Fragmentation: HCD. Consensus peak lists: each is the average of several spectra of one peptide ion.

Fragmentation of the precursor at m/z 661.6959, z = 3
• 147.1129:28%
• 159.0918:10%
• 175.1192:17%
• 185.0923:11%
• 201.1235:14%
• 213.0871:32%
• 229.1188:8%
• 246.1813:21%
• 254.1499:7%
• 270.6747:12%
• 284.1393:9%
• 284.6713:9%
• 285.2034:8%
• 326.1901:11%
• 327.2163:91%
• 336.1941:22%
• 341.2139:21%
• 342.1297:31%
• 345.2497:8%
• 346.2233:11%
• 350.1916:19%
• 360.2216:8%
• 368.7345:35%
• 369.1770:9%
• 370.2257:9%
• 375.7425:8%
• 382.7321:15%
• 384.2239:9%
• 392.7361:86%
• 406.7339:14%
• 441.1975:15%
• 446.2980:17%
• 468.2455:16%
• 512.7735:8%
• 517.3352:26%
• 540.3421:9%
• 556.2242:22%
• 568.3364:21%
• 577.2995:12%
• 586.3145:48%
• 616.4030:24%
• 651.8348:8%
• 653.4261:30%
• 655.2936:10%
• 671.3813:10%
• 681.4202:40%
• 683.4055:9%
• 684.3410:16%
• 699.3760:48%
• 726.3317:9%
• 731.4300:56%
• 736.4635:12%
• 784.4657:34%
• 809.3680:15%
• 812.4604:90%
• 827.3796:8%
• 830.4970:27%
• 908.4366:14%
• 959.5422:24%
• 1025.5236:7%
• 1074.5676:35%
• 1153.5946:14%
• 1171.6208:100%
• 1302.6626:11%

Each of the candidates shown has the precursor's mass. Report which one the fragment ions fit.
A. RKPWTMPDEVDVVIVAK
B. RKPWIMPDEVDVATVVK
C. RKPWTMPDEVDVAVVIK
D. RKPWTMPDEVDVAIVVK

The answer is RKPWIMPDEVDVATVVK, option B.

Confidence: 99%
Ions assigned:
y(1): 147.1129
imm. W: 159.0918
internal-PD-CO: 185.0923
internal-TV: 201.1235
internal-PD: 213.0871
internal-EV: 229.1188
y(2): 246.1813
internal-PW: 284.1393
b(4)^2+: 284.6713
b(2): 285.2034
b(5)^2+: 341.2139
internal-PDE: 342.1297
y(3): 345.2497
b(6)^2+: 406.7339
internal-PDEV: 441.1975
y(4): 446.2980
b(8)^2+: 512.7735
y(5): 517.3352
a(4): 540.3421
internal-PDEVD: 556.2242
b(4): 568.3364
b(9)^2+: 577.2995
y(11)^2+: 586.3145
y(6): 616.4030
y(12)^2+: 651.8348
a(5): 653.4261
internal-PDEVDV: 655.2936
b(5): 681.4202
b(11)^2+: 684.3410
y(13)-H2O^2+: 699.3760
y(7): 731.4300
a(6): 784.4657
b(6): 812.4604
y(8): 830.4970
y(9): 959.5422
y(10): 1074.5676
y(11): 1171.6208
y(12): 1302.6626